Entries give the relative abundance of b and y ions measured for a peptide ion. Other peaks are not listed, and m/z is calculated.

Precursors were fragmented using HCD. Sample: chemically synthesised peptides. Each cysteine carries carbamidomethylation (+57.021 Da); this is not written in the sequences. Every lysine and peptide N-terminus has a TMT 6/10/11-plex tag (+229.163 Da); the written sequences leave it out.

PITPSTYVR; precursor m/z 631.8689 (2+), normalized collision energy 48
175.119=100 [y1]
274.187=10 [y2]
327.223=4 [b1]
437.251=5 [y3]
440.307=49 [b2]
538.298=3 [y4]
541.355=56 [b3]
722.383=16 [y6]
725.440=12 [b5]
826.487=8 [b6]
936.515=4 [y8]
989.551=3 [b7]

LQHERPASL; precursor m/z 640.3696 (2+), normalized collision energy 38
110.071=14 [imm H]
219.134=27 [y2]
343.254=88 [b1]
369.211=36 [b4++]
387.224=45 [y4]
447.261=100 [b5++]
471.313=79 [b2]
531.306=24 [b7++]
543.325=54 [y5]
574.822=29 [b8++]
608.372=48 [b3]
672.367=24 [y6]
737.414=46 [b4]
809.426=46 [y7]
937.485=70 [y8]

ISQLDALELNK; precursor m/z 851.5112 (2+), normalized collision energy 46
343.254=100 [b1]
376.276=51 [y1]
430.286=71 [b2]
490.319=37 [y2]
558.345=59 [b3]
603.403=22 [y3]
671.429=14 [b4]
732.445=10 [y4]
786.456=99 [b5]
845.529=4 [y5]
857.493=31 [b6]
916.567=6 [y6]
970.577=10 [b7]
1031.593=2 [y7]
1099.620=7 [b8]
1144.677=1 [y8]